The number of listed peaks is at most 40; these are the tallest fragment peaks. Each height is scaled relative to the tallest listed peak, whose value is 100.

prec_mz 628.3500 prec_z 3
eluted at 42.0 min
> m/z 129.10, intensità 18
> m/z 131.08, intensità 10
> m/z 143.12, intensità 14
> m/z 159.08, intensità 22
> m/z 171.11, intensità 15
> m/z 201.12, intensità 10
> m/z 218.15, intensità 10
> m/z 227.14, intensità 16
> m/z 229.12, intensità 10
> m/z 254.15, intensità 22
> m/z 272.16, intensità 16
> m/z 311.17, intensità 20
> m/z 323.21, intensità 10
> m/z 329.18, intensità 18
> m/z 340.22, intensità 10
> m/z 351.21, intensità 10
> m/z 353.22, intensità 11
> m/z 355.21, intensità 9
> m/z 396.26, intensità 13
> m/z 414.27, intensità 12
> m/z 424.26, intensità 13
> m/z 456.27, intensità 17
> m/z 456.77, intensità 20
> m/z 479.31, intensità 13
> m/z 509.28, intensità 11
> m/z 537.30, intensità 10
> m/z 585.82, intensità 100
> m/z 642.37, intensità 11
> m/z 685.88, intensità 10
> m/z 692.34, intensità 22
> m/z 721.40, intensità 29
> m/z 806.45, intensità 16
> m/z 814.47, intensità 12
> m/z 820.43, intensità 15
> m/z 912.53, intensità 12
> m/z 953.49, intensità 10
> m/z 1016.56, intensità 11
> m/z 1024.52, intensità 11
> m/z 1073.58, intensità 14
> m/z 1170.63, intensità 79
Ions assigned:
| m/z | ion |
|---|---|
| 129.10 | y1-H2O |
| 131.08 | a2 |
| 143.12 | internal-GL-CO |
| 159.08 | b2 |
| 171.11 | internal-GL |
| 201.12 | y2-NH3 |
| 218.15 | y2 |
| 254.15 | b3-H2O |
| 272.16 | b3 |
| 311.17 | b4-H2O |
| 329.18 | b4 |
| 351.21 | internal-PGPV |
| 355.21 | y3 |
| 424.26 | b5-H2O |
| 537.30 | y10 2+ |
| 585.82 | y11 2+ |
| 642.37 | y12 2+ |
| 685.88 | y13 2+ |
| 692.34 | y6 |
| 806.45 | y16 2+ |
| 820.43 | y7 |
| 1016.56 | y9 |
| 1073.58 | y10 |
| 1170.63 | y11 |
Proposed sequence: TGLGLASLPGPVKSYSHAK
Estimated probability: 90%
Mods: none; Monoisotopic mass: 1882.0312 Da; Mass error: -1.6 ppm; Share of listed intensity explained: 70%; Protein: SURP and G-patch domain-containing protein 1 (SUGP1, Q8IWZ8); Residues: 132-150; Residues the ladder does not order: T1-G2, L5-A6, P11-V12, S14-S16, A18-K19

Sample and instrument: The material is from Homo sapiens. Enzymatic digestion was performed using trypsin. The fragments were produced by HCD.